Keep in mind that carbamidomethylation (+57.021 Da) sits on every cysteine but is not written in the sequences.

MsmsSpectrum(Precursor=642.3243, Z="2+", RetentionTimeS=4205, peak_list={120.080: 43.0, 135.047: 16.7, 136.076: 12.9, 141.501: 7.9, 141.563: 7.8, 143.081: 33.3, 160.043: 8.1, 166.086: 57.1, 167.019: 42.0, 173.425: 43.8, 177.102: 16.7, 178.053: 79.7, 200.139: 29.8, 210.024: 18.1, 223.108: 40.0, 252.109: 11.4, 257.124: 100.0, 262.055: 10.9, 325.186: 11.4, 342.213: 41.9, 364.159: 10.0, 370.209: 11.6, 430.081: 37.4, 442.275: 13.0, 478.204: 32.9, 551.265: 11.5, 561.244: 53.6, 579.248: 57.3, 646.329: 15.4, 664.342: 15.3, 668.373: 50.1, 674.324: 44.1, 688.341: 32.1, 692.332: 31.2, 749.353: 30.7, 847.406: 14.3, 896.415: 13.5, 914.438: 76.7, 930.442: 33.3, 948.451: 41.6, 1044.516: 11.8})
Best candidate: AANIPEHNTIGF
Conf.: near certain
Not ruled out: none found
Matched intensity: 55% | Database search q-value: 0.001 | From protein: F-box only protein 22 (FBXO22, Q8NEZ5) | Taxon: Homo sapiens | Order taken from the database: P5-E6, H7-N8
Assignments: [(120.080, "imm(F)"), (143.081, "b(2)"), (166.086, "y(1)"), (223.108, "y(2)"), (252.109, "internal HN"), (257.124, "b(3)"), (325.186, "internal NIP"), (342.213, "a(4)"), (364.159, "internal PEH"), (370.209, "b(4)"), (478.204, "internal PEHN"), (551.265, "b(11)-NH3^2"), (579.248, "internal PEHNT"), (688.341, "y(6)"), (692.332, "internal PEHNTI"), (847.406, "b(8)"), (914.438, "y(8)"), (930.442, "b(9)-H2O"), (948.451, "b(9)"), (1044.516, "b(10)-NH3")]

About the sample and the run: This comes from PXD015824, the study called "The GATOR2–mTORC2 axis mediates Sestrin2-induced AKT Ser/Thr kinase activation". Origin (species): Homo sapiens. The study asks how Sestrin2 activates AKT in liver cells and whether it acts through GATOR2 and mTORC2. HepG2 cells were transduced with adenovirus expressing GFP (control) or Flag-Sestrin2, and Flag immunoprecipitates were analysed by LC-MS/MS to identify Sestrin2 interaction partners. Conditions of this sample: strain: HepG2; material: cell lysate; extract: anti-Flag pull-down; time: 24 h after adenovirus. The protease used was trypsin. Fragment spectra were generated by HCD and measured on Orbitrap Fusion.